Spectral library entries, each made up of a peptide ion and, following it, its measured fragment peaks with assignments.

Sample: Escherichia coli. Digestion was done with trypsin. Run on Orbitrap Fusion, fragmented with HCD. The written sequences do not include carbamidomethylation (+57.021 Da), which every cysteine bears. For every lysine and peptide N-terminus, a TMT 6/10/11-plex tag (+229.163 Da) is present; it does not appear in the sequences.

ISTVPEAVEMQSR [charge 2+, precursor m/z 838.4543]
159.139 3
168.750 3
175.119 8 y1
176.166 10
181.606 4
181.612 5
188.166 7
227.102 4
230.176 78
273.218 11
298.139 6
301.213 28
315.265 13 a1
343.260 13 b1
376.282 19
386.302 6
397.208 3
414.297 17
430.292 8 b2
433.303 3
447.319 25
503.345 5 a3
513.329 5 b3-H2O
515.345 5
521.250 9 y4
531.340 19 b3
543.340 15
576.361 15
600.361 4
602.413 6 a4
612.398 4 b4-H2O
630.408 15 b4
715.388 32
762.440 15
786.424 8
820.397 6 y7
829.947 12 prec-NH3++
857.505 3
887.471 4
891.482 4
915.467 22
927.540 4 b7
928.542 5
962.519 17
1046.491 17 y9
1047.494 29
1073.551 4
1100.534 3
1101.542 12
1134.567 11
1146.563 6
1156.653 4
1230.587 16
1247.612 6
1263.609 9
1301.624 6
1333.640 6 y12
1334.642 24
1376.693 7
1447.727 14
1500.754 8
1501.740 9
1517.758 4
1518.764 100
Estimated probability: 0.99

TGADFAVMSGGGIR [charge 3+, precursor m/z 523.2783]
110.071 8
120.081 37 imm F
136.075 7
143.118 5 int(AV-CO)
145.097 4
155.118 5
158.092 7 y1-NH3
171.113 4 int(AV)
175.119 31 y1
176.166 4
181.249 4
181.608 27
203.121 7
230.176 36
245.077 4
248.187 16
259.104 6 int(SGGG)
271.177 4 y2-NH3
288.203 6 y2
328.197 5 y3-NH3
331.224 4
344.193 7
359.219 4
372.187 5
376.282 27
396.711 4
402.246 11 y4
416.261 4
433.303 4
442.240 5 y5-NH3
459.267 32 y5
459.319 5
473.261 4
473.335 9
474.804 6
476.255 9
544.320 5
546.299 83 y6
547.779 5
573.305 4
574.309 100
605.824 5
623.821 6
645.368 6
657.383 4
659.328 5 y7-H2O
677.339 78 y7
693.382 7
704.840 9
705.862 16
721.377 74 b5
744.415 5
759.404 6
764.420 17
773.418 5
776.407 24 y8
791.414 4
792.415 90 b6
798.472 4
856.423 4
873.453 9
887.520 15
888.457 4
891.482 26 b7
Estimated probability: 0.99